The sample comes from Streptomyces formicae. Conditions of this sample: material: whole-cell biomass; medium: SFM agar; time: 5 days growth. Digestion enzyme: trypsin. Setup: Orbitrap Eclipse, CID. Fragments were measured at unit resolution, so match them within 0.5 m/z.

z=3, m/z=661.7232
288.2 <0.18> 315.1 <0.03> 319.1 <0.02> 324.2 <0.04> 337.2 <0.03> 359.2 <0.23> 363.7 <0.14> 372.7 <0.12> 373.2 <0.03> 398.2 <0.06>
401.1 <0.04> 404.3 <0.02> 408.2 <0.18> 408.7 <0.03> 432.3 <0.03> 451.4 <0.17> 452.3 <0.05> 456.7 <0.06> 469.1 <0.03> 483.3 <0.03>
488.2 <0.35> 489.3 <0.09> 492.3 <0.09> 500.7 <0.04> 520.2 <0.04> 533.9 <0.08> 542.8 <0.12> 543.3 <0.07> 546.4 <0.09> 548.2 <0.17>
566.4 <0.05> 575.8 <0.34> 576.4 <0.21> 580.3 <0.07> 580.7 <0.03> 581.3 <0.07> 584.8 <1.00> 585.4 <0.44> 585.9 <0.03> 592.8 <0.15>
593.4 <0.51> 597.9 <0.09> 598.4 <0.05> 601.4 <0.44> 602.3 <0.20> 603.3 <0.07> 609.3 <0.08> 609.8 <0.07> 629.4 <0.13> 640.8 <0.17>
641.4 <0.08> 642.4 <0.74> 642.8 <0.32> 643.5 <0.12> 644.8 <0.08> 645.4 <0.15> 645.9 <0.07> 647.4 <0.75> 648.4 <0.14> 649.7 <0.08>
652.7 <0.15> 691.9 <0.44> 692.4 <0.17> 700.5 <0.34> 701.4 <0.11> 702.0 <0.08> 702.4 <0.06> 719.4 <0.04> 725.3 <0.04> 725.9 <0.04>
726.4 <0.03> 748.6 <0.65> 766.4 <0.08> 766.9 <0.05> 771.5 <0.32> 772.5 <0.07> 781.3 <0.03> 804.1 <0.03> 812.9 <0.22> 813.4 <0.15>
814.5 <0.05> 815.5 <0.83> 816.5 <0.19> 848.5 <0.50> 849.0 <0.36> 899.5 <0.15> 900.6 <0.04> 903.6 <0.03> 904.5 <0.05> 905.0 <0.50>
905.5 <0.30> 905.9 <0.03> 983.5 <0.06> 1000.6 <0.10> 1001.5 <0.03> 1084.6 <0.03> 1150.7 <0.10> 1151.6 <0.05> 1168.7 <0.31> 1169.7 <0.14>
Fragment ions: 288.2 y2 +IR | 359.2 y3 +A | 488.2 y4 +E | 601.4 y5 +I | 700.5 y6 +V | 771.5 y7 +A | 899.5 y8 +Q | 1000.6 y9 +T | 1168.7 y11 +PA | 584.8 y11(2+) | 719.4 y14(2+) +TPA | 546.4 b3 +(tmtpro)-AGL | 647.4 b4 +T | 815.5 b6 +PA | 1084.6 b9 +PAT | 542.8 b9(2+) | 642.4 b11(2+) +QA | 691.9 b12(2+) +V | 748.6 b13(2+) +I | 812.9 b14(2+) +E | 848.5 b15(2+) +A | 905.0 b16(2+) +I | 1150.7 y11-H2O | 629.4 b4-H2O | 533.9 b9-H2O(2+) | 597.9 b10-H2O(2+) | 489.3 y4 isotope | 602.3 y5 isotope | 648.4 b4 isotope | 701.4 y6 isotope | 772.5 y7 isotope | 816.5 b6 isotope | 900.6 y8 isotope | 1001.5 y9 isotope | 1169.7 y11 isotope
Interpretation: (tmtpro)-AGLTPAPATQAVIEAIR
Conf.: very high, 99%
PTMs: a TMTpro tag on the N-terminus
Calculated monoisotopic mass: 1982.1485 Da
Precursor mass error: -0.4 ppm
Intensity explained: 60%
Protein match: Histidine ammonia-lyase (hutH, A0A291QF73)
Precursor neutral mass: 1982.148 Da
Order not shown by the fragments: A1-L3, P5-A6, P7-A8